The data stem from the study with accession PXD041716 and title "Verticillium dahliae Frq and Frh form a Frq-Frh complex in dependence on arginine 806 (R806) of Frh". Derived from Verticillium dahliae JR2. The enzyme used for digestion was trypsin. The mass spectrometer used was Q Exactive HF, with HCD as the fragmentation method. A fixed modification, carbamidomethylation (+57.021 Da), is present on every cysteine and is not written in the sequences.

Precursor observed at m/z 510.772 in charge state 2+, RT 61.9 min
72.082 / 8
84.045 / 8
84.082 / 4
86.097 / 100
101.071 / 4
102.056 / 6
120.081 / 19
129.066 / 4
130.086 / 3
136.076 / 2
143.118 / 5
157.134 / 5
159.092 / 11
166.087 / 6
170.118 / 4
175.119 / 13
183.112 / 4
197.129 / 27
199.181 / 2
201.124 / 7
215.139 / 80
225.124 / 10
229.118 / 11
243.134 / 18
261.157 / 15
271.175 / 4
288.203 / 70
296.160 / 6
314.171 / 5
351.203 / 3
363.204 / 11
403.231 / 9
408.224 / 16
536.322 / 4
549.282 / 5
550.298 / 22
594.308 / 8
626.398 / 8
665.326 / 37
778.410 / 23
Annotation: 175.119 y1, 288.203 y2, 403.231 y3, 550.298 y4, 665.326 y5, 778.410 y6, 243.134 b2, 271.175 y2-NH3, 225.124 b2-H2O, 102.056 a1, 215.139 a2, 201.124 internal-LD-CO, 229.118 internal-LD, 84.045 imm. E-H2O, 86.097 imm. L/I, 120.081 imm. F
Match: ELLDFDLR (99%)
Calculated monoisotopic mass: 1019.5288 Da
Intensity explained: 72%
Source protein: Alpha-glucuronidase (aguA, A0A444RN74)
Protein positions: 427-434
Protein's organism: Verticillium dahliae
Order taken from the database: E1-L2